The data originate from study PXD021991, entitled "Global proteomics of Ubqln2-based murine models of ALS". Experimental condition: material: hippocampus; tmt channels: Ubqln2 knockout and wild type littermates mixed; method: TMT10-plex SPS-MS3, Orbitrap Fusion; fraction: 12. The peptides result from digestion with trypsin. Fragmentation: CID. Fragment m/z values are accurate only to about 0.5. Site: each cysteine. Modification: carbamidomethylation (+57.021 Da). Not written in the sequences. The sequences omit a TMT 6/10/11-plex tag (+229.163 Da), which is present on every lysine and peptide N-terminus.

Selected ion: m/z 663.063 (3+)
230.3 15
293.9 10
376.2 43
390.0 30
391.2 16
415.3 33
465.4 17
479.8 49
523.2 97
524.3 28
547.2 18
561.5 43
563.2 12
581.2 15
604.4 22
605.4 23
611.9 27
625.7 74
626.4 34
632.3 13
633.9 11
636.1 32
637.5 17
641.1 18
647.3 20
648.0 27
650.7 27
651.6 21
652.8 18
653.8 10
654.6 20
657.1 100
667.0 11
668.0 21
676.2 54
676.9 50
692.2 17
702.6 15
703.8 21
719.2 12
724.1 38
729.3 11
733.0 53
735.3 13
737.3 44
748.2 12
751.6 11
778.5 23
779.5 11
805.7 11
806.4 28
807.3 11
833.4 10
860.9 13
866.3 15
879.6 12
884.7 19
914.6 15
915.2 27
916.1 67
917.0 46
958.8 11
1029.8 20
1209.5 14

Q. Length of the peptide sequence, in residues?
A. The peptide has 10 residues.

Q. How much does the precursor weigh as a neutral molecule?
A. 1986.167 Da, the result of (m/z minus 1.00728) times 3.

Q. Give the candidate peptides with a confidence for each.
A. KLEEYETLFK
Probability correct: 99%

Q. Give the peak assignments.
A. 376.2 [y1+], 415.3 [b3++], 479.8 [b4++], 523.2 [y2+], 524.3 [y2+ 13C], 561.5 [b5++], 625.7 [b6++], 636.1 [y3+], 657.1 [p-H2O+++], 676.2 [b7++], 733.0 [b8++], 737.3 [y4+], 806.4 [b9++], 866.3 [y5+]